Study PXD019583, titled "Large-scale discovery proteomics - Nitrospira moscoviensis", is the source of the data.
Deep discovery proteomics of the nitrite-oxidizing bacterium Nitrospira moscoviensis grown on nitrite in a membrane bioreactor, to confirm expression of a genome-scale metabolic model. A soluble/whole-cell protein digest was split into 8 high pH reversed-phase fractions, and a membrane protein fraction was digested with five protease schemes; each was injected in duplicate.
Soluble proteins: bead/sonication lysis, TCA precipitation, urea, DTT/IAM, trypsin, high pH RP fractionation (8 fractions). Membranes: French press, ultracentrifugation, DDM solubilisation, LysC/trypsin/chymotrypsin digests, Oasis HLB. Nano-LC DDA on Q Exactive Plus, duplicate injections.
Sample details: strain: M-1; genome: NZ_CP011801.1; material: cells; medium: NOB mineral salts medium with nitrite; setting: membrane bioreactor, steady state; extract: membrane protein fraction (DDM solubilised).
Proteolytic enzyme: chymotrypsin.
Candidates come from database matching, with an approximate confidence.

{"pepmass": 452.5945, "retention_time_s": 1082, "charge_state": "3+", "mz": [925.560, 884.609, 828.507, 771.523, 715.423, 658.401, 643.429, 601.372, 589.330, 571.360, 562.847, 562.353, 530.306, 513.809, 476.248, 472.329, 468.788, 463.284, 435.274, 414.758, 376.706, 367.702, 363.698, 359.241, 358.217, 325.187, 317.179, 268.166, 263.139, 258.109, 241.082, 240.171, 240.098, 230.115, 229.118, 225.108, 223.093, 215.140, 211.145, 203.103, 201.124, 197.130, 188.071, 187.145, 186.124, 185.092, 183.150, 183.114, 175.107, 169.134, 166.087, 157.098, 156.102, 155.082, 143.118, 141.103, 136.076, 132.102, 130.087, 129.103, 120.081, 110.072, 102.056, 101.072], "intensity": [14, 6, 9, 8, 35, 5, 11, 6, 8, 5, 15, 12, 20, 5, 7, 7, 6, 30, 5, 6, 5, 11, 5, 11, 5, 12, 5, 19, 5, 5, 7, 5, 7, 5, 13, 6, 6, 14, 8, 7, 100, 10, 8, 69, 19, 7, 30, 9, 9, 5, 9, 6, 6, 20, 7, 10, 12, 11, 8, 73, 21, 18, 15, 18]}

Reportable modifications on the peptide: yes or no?
No, none to report.

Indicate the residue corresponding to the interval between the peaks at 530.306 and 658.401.
A residue mass of 128.095, that of lysine (K), matches the observed gap of 128.095.

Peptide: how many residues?
13 residues.

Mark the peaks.
m/z 101.072: Imm-Q
m/z 132.102: y1
m/z 201.124: a2
m/z 229.118: b2
m/z 268.166: internal PIG
m/z 358.217: y7(2+)
m/z 414.758: y8(2+)
m/z 463.284: y9(2+)
m/z 513.809: y10(2+)
m/z 530.306: y5
m/z 658.401: y6
m/z 715.423: y7
m/z 828.507: y8
m/z 925.560: y9

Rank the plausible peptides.
  DLTTPIGKGQRGL: near certain, 99%

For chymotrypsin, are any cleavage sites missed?
Count: 1. Location: after L2.

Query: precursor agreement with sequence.
Error in ppm: +3.5 (calculated m/z 452.5929).

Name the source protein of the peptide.
Transcription termination factor Rho (rho, A0A0K2G8R5), residues 168 to 180.

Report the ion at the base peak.
The ion at m/z 201.124 is a2, corresponding to the first 2 residues (DL), charge 1+, minus CO.